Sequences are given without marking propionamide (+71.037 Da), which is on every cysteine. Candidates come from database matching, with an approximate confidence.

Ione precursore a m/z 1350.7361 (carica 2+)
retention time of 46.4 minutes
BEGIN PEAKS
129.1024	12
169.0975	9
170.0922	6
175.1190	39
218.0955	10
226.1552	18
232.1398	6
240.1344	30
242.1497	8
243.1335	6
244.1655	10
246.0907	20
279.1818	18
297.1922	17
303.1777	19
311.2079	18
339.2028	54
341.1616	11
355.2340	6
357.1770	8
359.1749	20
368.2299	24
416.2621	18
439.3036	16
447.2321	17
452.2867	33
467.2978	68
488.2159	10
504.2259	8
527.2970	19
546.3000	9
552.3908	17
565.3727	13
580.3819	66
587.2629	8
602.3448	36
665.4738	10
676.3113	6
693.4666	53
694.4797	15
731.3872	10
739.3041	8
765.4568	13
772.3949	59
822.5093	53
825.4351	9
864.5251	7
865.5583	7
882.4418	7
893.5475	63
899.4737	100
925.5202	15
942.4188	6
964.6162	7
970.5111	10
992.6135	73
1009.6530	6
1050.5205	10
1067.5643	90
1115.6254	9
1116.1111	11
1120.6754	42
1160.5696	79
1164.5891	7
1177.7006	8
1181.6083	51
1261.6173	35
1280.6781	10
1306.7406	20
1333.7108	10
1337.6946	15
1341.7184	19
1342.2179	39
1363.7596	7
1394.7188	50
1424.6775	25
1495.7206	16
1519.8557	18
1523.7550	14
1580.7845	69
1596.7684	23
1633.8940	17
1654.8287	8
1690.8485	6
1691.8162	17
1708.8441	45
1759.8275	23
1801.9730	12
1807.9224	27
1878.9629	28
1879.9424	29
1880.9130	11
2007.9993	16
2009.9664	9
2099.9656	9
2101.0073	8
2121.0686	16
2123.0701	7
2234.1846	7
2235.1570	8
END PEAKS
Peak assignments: 175.1190: y1+ +R; 303.1777: y2+ +Q; 416.2621: y3+ +L; 602.3448: y4+ +W; 731.3872: y5+ +E; 899.4737: y7+ +PA; 970.5111: y8+ +A; 1067.5643: y9+ +P; 1181.6083: y10+ +N; 1280.6781: y11+ +V; 1337.6946: y12+ +G; 1394.7188: y13+ +G; 1523.7550: y14+ +E; 1580.7845: y15+ +G; 1708.8441: y16+ +Q; 1807.9224: y17+ +V; 1878.9629: y18+ +A; 2007.9993: y19+ +E; 2121.0686: y20+ +L; 226.1552: b2+ +KP; 297.1922: b3+ +A; 368.2299: b4+ +A; 467.2978: b5+ +V; 580.3819: b6+ +I; 693.4666: b7+ +L; 822.5093: b8+ +E; 893.5475: b9+ +A; 992.6135: b10+ +V; 1120.6754: b11+ +Q; 1177.7006: b12+ +G; 1306.7406: b13+ +E; 1363.7596: b14+ +G; 1519.8557: b16+ +GV; 1633.8940: b17+ +N; 1801.9730: b19+ +PA; 882.4418: y7-NH3+; 1164.5891: y10-NH3+; 1691.8162: y16-NH3+; 279.1818: b3-H2O+; 439.3036: a5+; 552.3908: a6+; 665.4738: a7+; 964.6162: a10+; 1341.7184: prec-H2O++; 1342.2179: prec-NH3++; 169.0975: internal PA; 240.1344: internal PAA; 242.1497: internal LQ; 243.1335: internal LE; 339.2028: internal PAAV; 355.2340: internal AAVI; 452.2867: internal PAAVI; 565.3727: internal PAAVIL
Ranked matches:
1. KPAAVILEAVQGEGGVNPAPAEWLQR (confidence 99%)
Elemental formula: C121H194N34O36; Precursor error: +6.7 ppm; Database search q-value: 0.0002; Residues whose order the peaks leave open: K1-P2, P20-A21
Further peaks fit a co-eluting peptide: NMLENPGWYTAYTPYQPEVSQGR, 2+, precursor 1351.13. Ions: 232.1398: y2+; 246.0907: b2+; 359.1749: b3+; 447.2321: y4+; 488.2159: b4+; 546.3000: y5+; 772.3949: y7+; 942.4188: b8+; 1160.5696: y10+; 1261.6173: y11+; 1424.6775: y12+; 1495.7206: y13+; 1596.7684: y14+; 1759.8275: y15+

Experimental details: Peptides were generated by digestion with trypsin. The instrument in this experiment was Q Exactive.